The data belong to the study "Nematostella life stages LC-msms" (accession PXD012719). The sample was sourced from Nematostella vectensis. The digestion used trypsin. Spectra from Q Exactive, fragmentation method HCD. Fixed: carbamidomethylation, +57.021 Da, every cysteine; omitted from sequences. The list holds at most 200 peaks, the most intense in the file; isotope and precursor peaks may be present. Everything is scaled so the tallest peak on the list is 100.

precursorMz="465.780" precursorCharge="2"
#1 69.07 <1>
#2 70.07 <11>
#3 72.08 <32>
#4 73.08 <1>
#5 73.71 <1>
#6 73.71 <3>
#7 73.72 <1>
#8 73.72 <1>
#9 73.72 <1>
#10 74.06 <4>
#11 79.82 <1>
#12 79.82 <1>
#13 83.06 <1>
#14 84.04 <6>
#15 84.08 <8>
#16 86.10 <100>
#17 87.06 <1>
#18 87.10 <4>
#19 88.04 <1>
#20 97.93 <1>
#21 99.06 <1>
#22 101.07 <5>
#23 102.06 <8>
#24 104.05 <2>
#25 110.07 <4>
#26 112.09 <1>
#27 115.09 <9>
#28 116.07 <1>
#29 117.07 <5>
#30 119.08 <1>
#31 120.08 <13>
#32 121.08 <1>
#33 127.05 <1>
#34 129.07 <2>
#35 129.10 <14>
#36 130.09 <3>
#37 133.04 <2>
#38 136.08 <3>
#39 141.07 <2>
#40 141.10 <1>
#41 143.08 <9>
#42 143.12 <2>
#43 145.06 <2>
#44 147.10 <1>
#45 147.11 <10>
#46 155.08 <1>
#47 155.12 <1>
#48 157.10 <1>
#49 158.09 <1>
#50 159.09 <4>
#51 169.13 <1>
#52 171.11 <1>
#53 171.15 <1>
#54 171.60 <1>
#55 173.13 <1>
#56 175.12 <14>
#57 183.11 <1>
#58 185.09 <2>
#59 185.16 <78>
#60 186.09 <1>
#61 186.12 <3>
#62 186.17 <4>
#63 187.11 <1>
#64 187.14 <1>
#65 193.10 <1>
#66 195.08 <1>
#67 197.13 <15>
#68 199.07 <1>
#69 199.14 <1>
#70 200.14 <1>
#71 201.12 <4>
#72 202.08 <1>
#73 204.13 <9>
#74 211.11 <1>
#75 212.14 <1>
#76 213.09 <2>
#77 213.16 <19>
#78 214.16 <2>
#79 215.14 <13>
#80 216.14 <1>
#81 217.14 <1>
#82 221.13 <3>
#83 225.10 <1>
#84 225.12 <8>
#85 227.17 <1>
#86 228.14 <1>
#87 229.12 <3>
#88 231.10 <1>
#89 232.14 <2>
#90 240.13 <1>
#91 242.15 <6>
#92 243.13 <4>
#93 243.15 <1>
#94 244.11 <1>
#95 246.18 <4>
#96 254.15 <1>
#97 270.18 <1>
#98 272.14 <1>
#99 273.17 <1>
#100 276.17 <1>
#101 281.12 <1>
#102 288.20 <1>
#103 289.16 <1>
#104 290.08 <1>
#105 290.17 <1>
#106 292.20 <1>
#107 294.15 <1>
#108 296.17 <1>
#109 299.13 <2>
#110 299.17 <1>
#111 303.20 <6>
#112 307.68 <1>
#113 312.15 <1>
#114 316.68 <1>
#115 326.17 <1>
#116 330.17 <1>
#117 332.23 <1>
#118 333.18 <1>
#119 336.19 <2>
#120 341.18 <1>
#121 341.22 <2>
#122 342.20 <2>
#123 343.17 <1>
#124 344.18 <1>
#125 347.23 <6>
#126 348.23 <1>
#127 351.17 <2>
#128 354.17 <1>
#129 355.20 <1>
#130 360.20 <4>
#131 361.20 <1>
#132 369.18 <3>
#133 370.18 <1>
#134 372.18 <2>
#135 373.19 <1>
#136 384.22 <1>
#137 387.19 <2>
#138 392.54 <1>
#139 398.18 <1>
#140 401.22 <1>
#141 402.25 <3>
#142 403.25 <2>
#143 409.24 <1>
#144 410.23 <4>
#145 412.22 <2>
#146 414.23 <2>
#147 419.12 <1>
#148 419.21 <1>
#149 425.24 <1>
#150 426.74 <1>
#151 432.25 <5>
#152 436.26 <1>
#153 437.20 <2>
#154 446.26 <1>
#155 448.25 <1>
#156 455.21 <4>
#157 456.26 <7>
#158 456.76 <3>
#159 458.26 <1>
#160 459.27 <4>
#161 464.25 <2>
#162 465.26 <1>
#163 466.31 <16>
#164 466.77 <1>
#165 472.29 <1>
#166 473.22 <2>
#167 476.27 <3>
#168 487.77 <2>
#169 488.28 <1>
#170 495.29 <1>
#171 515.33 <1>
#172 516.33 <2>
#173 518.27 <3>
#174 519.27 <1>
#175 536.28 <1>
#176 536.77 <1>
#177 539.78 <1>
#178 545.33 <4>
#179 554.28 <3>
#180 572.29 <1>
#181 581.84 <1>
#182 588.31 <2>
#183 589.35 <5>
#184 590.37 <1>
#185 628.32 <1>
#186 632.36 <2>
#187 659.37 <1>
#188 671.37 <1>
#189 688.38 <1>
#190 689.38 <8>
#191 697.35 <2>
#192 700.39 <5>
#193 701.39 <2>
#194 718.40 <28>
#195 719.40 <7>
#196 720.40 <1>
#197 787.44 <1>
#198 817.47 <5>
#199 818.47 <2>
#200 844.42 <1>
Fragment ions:
V immonium	72.08
V immonium isotope	73.08
T immonium	74.06
E-H2O immonium	84.04
K-NH3 immonium	84.08
L/I immonium	86.10
L/I immonium isotope	87.10
E immonium	102.06
y1-H2O	129.10
y1-NH3	130.09
y1	147.11
int. TV-CO	173.13
int. TV-H2O	183.11
a2	185.16
a2 isotope	186.17
int. TV	201.12
int. VE-H2O	211.11
int. ET-H2O	213.09
b2	213.16
b2 isotope	214.16
int. VE	229.12
int. ET	231.10
y2	246.18
int. ETV-H2O	312.15
int. ETV	330.17
b3	342.20
int. LET	344.18
y3	347.23
y3 isotope	348.23
int. ELE-H2O	354.17
int. ELE	372.18
y7 2+	409.24
y4-H2O	458.26
int. ELET	473.22
y4	476.27
y5	589.35
y6-H2O	700.39
y6-H2O isotope	701.39
y6	718.40
y6 isotope	719.40
y6 2nd isotope	720.40
y7	817.47
y7 isotope	818.47
Likeliest peptide: LVELETVK
Est. probability: 0.99
Modified residues: none
Molecular formula: C42H75N9O14
Monoisotopic mass: 929.5433 Da
Share of listed intensity explained: 54%
Protein's organism: Nematostella vectensis
Probable second peptide in the scan: ELGSLEVGK, charge 2, m/z 466.26; its peaks: y2 204.13, b2 243.13, y3 303.20, b4 387.19, y4 432.25, y5 545.33, y6 632.36, y7 689.38